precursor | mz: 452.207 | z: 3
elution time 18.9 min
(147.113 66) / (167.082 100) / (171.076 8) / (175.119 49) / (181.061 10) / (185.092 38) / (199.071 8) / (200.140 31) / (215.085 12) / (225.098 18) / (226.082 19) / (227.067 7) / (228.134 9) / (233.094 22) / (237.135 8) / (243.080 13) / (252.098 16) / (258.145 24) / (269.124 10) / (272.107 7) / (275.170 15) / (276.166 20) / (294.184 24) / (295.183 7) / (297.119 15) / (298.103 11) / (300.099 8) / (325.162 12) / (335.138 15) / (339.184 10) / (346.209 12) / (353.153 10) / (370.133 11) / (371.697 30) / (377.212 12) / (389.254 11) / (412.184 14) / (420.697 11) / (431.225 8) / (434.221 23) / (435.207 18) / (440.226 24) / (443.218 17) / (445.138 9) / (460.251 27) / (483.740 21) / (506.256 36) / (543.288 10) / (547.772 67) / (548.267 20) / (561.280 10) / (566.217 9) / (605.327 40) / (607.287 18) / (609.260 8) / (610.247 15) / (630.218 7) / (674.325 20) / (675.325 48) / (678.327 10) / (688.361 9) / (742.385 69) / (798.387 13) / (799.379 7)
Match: EMGASHHVETTR
Confidence: 90%
PTMs: none
Molecular formula: C54H87N19O20S
Cleavages seen: 9 of 11
Protein: HIG1 domain-containing protein (101746217, A0A8R1WRG4)
Measured neutral mass: 1353.599 Da
Peak labels:
175.119: y1+
233.094: a2+
243.080: b2-H2O+
276.166: y2+
300.099: b3-H2O+
371.697: y6++
377.212: y3+
431.225: y7-H2O++
440.226: y7++
483.740: y8++
506.256: y4+
547.772: y10++
605.327: y5+
742.385: y6+

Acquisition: Derived from Bombyx mori. Sample conditions: material: whole animal; time: egg, freshly laid (white); stage: egg. Protease used: trypsin. The measurements used Orbitrap Exploris 480 as the mass spectrometer and HCD for fragmentation.